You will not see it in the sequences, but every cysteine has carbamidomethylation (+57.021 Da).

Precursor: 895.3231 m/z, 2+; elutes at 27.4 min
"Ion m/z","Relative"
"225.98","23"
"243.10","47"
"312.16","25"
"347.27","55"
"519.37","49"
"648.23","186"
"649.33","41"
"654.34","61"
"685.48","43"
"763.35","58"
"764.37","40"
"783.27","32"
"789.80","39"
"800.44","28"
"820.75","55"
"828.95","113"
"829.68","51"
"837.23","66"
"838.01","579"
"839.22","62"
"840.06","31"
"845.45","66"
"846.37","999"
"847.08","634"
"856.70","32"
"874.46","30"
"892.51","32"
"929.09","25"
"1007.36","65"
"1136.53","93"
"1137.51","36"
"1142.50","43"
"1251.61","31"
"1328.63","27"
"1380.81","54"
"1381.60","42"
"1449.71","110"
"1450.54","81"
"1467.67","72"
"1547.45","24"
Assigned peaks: 243.10 = b2+, 312.16 = b3-H3PO4+, 347.27 = y3+, 519.37 = y5+, 648.23 = y6+, 649.33 = y6+ 13C, 654.34 = b5+, 685.48 = b6-H3PO4+, 763.35 = y7+, 783.27 = b6+, 800.44 = b7-H3PO4+, 838.01 = y14++, 846.37 = precursor-H3PO4++, 874.46 = y8-H2O+, 892.51 = y8+, 1007.36 = y9+, 1136.53 = y10+, 1137.51 = y10+ 13C, 1142.50 = b9+, 1251.61 = y11+, 1328.63 = b11+, 1449.71 = y13-H3PO4+, 1450.54 = y13-H3PO4+ 13C, 1547.45 = y13+
Top candidate: NKS[Phospho]EDEDEDEGDATR, 0.98
Modified residues: phosphorylation on S3
Precursor error: -0.4 ppm
Intensity explained: 66%
Backbone bonds with an ion: 11 of 14
Organism: Homo sapiens
Precursor neutral mass: 1788.632 Da

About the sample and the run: Sample organism: Homo sapiens. Recorded for this sample: strain: 38HK (HPV38 E6/E7-transformed keratinocytes); material: nuclear protein extract; extract: tandem affinity purification (IgG then calmodulin). The proteins were cleaved with trypsin. Fragmentation was carried out by CID, with LTQ Orbitrap Elite as the instrument. Low-resolution MS/MS; allow 0.5 m/z on fragment masses.